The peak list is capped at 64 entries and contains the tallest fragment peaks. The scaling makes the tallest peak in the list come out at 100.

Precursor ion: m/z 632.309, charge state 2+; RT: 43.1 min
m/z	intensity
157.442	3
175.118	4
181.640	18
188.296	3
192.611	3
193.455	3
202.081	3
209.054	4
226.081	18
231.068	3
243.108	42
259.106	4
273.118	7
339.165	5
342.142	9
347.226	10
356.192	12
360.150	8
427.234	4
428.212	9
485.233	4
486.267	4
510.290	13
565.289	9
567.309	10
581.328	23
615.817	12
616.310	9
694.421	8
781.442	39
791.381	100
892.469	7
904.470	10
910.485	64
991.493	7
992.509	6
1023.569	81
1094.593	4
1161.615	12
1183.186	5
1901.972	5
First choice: TGNSLPEWGFR
Probability correct: 0.99
Mods: none; Explained intensity: 26%; Bond coverage: 5 of 10; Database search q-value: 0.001; Protein: Dolichyl-phosphate-mannose--protein mannosyltransferase 2 (PMT2, P31382); Taxon: Saccharomyces cerevisiae; Observed mass: 1262.603 Da; Termini: one end was not made by the enzyme; Order not shown by the fragments: T1-N3, P6-E7, W8-F10
Fragment matches:
175.12,y1
565.29,y4
791.38,y6
904.47,y7
991.49,y8
273.12,b3
360.15,b4
342.14,b4-H2O

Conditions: Origin (species): Saccharomyces cerevisiae. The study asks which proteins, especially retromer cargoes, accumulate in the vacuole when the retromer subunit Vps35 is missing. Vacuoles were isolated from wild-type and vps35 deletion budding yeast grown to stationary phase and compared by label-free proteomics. Sample conditions: strain: BY4741; material: isolated vacuoles; genotype: wild type; time: stationary phase. Protease used: trypsin. Peptides were fragmented with HCD and the spectra were recorded on Orbitrap Eclipse.